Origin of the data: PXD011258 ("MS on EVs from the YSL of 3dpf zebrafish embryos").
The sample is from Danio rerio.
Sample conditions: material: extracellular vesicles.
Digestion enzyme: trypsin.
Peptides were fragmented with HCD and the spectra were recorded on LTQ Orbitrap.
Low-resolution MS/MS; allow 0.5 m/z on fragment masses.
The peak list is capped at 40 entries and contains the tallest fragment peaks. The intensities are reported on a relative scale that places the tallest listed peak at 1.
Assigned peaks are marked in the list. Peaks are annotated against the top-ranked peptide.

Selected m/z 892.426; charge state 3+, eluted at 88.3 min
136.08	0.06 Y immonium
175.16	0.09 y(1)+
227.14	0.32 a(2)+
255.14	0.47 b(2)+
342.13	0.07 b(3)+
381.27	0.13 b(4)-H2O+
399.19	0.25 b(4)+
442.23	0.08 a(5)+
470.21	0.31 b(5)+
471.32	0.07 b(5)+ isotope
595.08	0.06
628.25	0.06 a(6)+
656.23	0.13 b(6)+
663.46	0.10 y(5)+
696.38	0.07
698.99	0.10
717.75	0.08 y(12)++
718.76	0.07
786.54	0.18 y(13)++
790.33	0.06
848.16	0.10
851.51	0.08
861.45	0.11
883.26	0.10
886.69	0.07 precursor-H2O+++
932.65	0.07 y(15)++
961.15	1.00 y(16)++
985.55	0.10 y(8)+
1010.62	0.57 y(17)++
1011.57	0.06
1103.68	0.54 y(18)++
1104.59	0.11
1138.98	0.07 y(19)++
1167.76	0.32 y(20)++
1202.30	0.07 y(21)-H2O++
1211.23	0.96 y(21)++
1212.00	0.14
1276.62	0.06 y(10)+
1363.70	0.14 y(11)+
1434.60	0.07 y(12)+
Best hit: [Delta:H(2)C(2)]-VESGAWVGYEHASYQGHQFVLER
Confidence in the match: 0.85
Protein: Beta-crystallin A4 (cryba4, Q52JI7)
Residues: 49-71
Protein's organism: Danio rerio
Measured neutral mass: 2674.256 Da
Residues whose order the peaks leave open: V1-E2, Y9-E10, Y14-Q15, G16-Q18, F19-E22